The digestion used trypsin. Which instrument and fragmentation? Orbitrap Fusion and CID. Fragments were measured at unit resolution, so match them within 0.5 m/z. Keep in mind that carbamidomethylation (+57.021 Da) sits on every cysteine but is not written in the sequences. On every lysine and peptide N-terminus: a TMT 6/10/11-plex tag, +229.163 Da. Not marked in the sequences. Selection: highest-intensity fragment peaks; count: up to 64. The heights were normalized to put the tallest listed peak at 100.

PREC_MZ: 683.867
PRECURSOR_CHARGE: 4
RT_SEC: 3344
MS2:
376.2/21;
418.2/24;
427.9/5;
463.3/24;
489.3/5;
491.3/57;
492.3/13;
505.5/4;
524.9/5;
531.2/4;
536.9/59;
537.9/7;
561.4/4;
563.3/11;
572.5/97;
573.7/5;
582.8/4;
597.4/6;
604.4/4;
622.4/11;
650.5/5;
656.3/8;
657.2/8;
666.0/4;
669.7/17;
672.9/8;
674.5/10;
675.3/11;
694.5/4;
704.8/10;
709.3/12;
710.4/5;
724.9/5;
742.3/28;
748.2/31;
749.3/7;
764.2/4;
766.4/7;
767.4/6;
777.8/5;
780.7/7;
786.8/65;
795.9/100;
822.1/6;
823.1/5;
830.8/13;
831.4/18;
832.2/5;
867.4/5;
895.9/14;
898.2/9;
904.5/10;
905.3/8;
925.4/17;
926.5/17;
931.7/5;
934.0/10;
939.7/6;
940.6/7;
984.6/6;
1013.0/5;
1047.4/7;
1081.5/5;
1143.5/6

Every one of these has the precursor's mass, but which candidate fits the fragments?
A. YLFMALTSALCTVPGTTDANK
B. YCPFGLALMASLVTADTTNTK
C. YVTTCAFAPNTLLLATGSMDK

Option C, YVTTCAFAPNTLLLATGSMDK. The b and y ion matches total 5 for A, 3 for B and 14 for C.

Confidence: confident, 99%
Assigned peaks:
- 795.9: y_13(2+)
- 572.5: b_8(2+)
- 536.9: b_7(2+)
- 491.3: y_2
- 463.3: b_6(2+)
- 376.2: y_1
- 831.4: y_14(2+)
- 925.4: b_6
- 709.3: y_4
- 622.4: y_3
- 904.5: y_15(2+)
- 934.0: b_15(2+)
- 898.2: b_14(2+)
- 766.4: y_5
- 1143.5: b_8
- 867.4: y_6
- 710.4: y_4 M+1
- 582.8: y_9(2+)
- 694.5: b_4